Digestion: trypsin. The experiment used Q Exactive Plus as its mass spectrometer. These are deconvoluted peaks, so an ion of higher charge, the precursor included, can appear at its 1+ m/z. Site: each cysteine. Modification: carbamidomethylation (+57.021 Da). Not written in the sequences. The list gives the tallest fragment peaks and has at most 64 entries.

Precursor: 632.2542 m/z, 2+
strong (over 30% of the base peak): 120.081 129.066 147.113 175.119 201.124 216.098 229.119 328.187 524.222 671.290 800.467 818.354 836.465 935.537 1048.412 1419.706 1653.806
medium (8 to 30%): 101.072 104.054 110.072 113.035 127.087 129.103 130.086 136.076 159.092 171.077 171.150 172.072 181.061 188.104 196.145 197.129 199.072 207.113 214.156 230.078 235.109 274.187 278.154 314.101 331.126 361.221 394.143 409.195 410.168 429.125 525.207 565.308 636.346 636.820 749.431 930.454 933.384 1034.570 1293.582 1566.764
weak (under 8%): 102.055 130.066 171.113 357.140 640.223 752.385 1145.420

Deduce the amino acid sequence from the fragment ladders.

The precursor ion at m/z 632.2542 carries charge 2+, so its neutral mass is 1262.494 Da.

y series (read from the C-terminus; start 19.018, water plus a proton):
y1 147.113: +128.095 = K
y2 278.154: +131.041 = M
y3 409.195: +131.041 = M
y4 524.222: +115.027 = D
y5 671.290: +147.068 = F
y6 818.354: +147.064 = F
y7 933.384: +115.030 = D
y8 1048.412: +115.028 = D
End of the y ladder to MH+: 215.09 = a gap that fits N + T, or Q + S (order open)

b ions read from the N-terminal end; the starting point is a proton (1.007):
b2 216.098: +215.091 = a gap that fits N + T, or Q + S (order open)
b3 331.126: +115.028 = D

What the steps support is [215.091 Da]DDFFDMMK; they leave the rest open.

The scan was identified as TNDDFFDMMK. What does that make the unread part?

TN accounts for the 215.091 gap (calc. 215.091).
Total: 1262.495 Da calculated, 1262.494 Da from the precursor.

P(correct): 0.99
Ions assigned:
120.081,imm F
1048.412,y8
818.354,y6
671.290,y5
147.113,y1
216.098,b2
524.222,y4
933.384,y7
409.195,y3
278.154,y2
129.103,y1-H2O
429.125,b4-NH3
314.101,b3-NH3
199.072,b2-NH3
104.054,imm M
394.143,FDM internal
130.086,y1-NH3
188.104,a2
331.126,b3
1145.420,y9-NH3